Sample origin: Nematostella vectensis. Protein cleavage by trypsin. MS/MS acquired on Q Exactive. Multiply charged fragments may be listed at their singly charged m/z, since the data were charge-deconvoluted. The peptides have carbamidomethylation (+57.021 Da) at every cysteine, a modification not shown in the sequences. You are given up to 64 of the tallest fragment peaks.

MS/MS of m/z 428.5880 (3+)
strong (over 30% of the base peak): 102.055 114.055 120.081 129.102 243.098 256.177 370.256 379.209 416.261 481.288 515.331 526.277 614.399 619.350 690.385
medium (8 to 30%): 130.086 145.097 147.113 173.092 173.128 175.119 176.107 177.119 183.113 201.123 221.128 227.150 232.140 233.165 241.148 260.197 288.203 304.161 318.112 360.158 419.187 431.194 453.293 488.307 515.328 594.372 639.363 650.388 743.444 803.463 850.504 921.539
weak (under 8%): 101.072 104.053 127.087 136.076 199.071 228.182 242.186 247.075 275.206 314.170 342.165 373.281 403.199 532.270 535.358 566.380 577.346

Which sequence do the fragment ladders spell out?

The precursor at m/z 428.5880 with charge 3+ has a neutral mass of 1282.742 Da.

y ions, from the C-terminus, starting at water plus a proton (19.018):
y1 147.113: +128.095 = K
y2 260.197: +113.084 = L/I
y3 373.281: +113.084 = L/I
y4 488.307: +115.026 = D
y5 619.350: +131.043 = M
y6 690.385: +71.035 = A
y7 803.463: +113.078 = L/I
MH+ minus the last y ion: 480.29 = unidentified residues

Starting from a proton (1.007), the b series reads from the N-terminus:
b2 256.177: +255.170 = a mass that would fit R + V
b4 481.288: +225.111 = a mass that would fit P + Q
b5 594.372: +113.084 = L/I

These steps get as far as [255.170][225.111]LAMDLLK, leaving the gaps open. I and L are not distinguished.

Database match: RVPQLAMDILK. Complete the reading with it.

255.170 Da is RV, whose residues add up to 255.170.
225.111 Da is PQ, whose residues add up to 225.111.
The peptide's calculated mass is 1282.743 Da.

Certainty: secure
Labelled peaks: 147.113 -> y1, 260.197 -> y2, 373.281 -> y3, 488.307 -> y4, 619.350 -> y5, 690.385 -> y6, 803.463 -> y7, 256.177 -> b2, 177.119 -> b3(2+), 481.288 -> b4, 241.148 -> b4(2+), 594.372 -> b5, 129.102 -> y1-H2O, 130.086 -> y1-NH3, 242.186 -> y2-H2O, 120.081 -> b2-NH3(2+), 232.140 -> b4-H2O(2+), 577.346 -> b5-NH3, 228.182 -> a2, 453.293 -> a4, 566.380 -> a5, 318.112 -> internal AMD, 360.158 -> internal MDI, 431.194 -> internal LAMD, 101.072 -> immonium Q, 104.053 -> immonium M